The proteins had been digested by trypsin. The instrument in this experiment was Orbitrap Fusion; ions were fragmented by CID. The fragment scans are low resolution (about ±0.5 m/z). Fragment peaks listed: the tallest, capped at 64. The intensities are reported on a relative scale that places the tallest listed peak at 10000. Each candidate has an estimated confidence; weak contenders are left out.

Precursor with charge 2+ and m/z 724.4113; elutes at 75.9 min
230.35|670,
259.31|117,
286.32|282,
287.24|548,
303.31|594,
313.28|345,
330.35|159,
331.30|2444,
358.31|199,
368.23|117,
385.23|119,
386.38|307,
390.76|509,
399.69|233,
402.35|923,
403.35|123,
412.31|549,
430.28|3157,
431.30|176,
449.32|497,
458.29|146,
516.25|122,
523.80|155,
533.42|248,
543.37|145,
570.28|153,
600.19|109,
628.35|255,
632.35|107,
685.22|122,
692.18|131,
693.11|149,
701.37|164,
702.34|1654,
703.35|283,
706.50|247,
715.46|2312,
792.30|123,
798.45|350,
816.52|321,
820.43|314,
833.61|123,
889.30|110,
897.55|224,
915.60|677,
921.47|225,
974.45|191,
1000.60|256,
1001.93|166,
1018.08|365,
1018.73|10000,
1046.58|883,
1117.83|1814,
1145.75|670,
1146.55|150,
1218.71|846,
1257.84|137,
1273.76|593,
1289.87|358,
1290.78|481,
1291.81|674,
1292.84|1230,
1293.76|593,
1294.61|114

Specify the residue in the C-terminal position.
R, arginine.

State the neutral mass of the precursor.
1446.808 Da, i.e. (m/z − 1.00728) × 2.

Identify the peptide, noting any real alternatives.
{"[+229.1629]-TVPTTSVMVQR": "99%"}

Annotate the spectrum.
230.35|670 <?>,
259.31|117 <?>,
286.32|282 <y2-NH3>,
287.24|548 <?>,
303.31|594 <?>,
313.28|345 <?>,
330.35|159 <?>,
331.30|2444 <b1>,
358.31|199 <?>,
368.23|117 <?>,
385.23|119 <?>,
386.38|307 <?>,
390.76|509 <?>,
399.69|233 <?>,
402.35|923 <y3 or a2>,
403.35|123 <?>,
412.31|549 <b2-H2O>,
430.28|3157 <b2>,
431.30|176 <b2 13C>,
449.32|497 <?>,
458.29|146 <?>,
516.25|122 <?>,
523.80|155 <?>,
533.42|248 <y4>,
543.37|145 <?>,
570.28|153 <?>,
600.19|109 <?>,
628.35|255 <b4>,
632.35|107 <?>,
685.22|122 <?>,
692.18|131 <?>,
693.11|149 <?>,
701.37|164 <?>,
702.34|1654 <y6-NH3>,
703.35|283 <y6-NH3 13C>,
706.50|247 <?>,
715.46|2312 <p-H2O++>,
792.30|123 <?>,
798.45|350 <b6-H2O>,
816.52|321 <b6>,
820.43|314 <y7>,
833.61|123 <?>,
889.30|110 <?>,
897.55|224 <b7-H2O>,
915.60|677 <b7>,
921.47|225 <y8>,
974.45|191 <?>,
1000.60|256 <y9-H2O>,
1001.93|166 <?>,
1018.08|365 <?>,
1018.73|10000 <y9>,
1046.58|883 <b8>,
1117.83|1814 <y10>,
1145.75|670 <b9>,
1146.55|150 <?>,
1218.71|846 <?>,
1257.84|137 <?>,
1273.76|593 <b10>,
1289.87|358 <?>,
1290.78|481 <?>,
1291.81|674 <?>,
1292.84|1230 <?>,
1293.76|593 <?>,
1294.61|114 <?>

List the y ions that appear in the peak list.
y4, y7, y8, y9 and y10.